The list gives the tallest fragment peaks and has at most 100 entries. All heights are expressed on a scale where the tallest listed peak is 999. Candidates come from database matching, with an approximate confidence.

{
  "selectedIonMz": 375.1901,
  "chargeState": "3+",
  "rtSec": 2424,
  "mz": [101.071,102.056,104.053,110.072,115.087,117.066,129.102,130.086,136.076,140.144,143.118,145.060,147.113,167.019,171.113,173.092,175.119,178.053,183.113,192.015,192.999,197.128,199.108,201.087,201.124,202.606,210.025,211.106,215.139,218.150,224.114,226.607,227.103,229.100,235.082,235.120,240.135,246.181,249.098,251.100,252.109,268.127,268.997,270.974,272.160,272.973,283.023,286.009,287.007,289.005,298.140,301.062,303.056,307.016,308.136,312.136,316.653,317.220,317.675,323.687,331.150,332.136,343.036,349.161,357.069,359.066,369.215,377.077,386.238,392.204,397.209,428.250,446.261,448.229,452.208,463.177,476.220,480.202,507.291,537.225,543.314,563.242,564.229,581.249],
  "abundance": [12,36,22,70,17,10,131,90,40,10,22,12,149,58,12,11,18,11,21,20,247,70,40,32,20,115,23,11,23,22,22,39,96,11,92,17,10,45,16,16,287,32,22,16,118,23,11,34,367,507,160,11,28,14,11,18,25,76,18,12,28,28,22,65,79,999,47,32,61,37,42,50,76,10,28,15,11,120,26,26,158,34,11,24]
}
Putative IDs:
#1 NHPMTPEAVK	almost certain, 99%
Formula: C48H78N14O15S
Monoisotopic mass: 1122.5492 Da
Precursor mass error: -0.6 ppm
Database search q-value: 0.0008
Species: Homo sapiens
Measured neutral mass: 1122.548 Da
Matched peaks:
y1+	147.113
y2+	246.181
y3+	317.220
y4+	446.261
y5+	543.314
y5++	272.160
b2+	252.109
b3+	349.161
b4+	480.202
b5+	581.249
y1-H2O+	129.102
y1-NH3+	130.086
y4-H2O+	428.250
b2-NH3+	235.082
b3-H2O+	331.150
b3-NH3+	332.136
b4-NH3+	463.177
b5-H2O+	563.242
b5-NH3+	564.229
a2+	224.114
a4+	452.208
int PEA	298.140
int PEAV	397.209
imm(E)	102.056
imm(M)	104.053
imm(H)	110.072

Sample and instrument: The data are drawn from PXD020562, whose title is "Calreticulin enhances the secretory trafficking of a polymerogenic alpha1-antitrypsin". Source species: Homo sapiens. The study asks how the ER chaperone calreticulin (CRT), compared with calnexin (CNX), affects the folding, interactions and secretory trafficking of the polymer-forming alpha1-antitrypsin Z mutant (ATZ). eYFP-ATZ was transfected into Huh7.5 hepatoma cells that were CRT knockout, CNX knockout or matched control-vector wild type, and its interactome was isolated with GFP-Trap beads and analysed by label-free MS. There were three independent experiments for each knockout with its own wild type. Experimental condition: strain: Huh7.5; material: hepatoma cells; treatment: transfected with eYFP-ATZ; extract: GFP-Trap pull-down of eYFP-ATZ. The proteins had been digested by trypsin. Fragmentation by HCD.